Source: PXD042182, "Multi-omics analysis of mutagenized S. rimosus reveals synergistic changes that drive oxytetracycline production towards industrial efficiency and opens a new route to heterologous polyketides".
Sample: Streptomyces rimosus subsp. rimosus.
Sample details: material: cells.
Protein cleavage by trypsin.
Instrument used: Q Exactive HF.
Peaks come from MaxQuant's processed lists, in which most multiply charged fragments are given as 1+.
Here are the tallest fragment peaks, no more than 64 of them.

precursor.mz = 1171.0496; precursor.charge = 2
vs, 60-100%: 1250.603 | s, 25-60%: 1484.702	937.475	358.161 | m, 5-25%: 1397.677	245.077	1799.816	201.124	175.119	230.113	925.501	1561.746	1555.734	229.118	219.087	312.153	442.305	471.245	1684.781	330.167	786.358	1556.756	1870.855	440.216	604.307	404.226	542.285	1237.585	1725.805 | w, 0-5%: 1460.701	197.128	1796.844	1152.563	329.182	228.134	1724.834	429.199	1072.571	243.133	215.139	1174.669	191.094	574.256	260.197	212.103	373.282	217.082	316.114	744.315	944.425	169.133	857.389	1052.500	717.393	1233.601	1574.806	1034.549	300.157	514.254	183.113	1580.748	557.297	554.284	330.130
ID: DEILADEASFPTDGYIAESAAR
Confidence: 0.99
Chemical formula: C101H153N25O39 | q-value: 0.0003 | Measured neutral mass: 2340.085 Da | Residues whose order the peaks leave open: D1-E2, P11-T12, G14-Y15, A17-E18, S19-A21
Ions assigned: 1250.603 y12; 1484.702 y14; 937.475 y9; 358.161 b3; 1397.677 y13; 245.077 b2; 1799.816 y17; 175.119 y1; 230.113 internal-SAA; 1555.734 y15; 471.245 b4; 1684.781 y16; 330.167 a3; 786.358 b7; 1870.855 y18; 604.307 y6; 404.226 y4; 542.285 b5; 429.199 internal-LADE; 243.133 internal-EI; 215.139 internal-EI-28; 212.103 internal-SAA-18; 217.082 a2; 316.114 internal-ADE; 944.425 b9; 857.389 b8; 1052.500 y10; 717.393 y7; 300.157 internal-LAD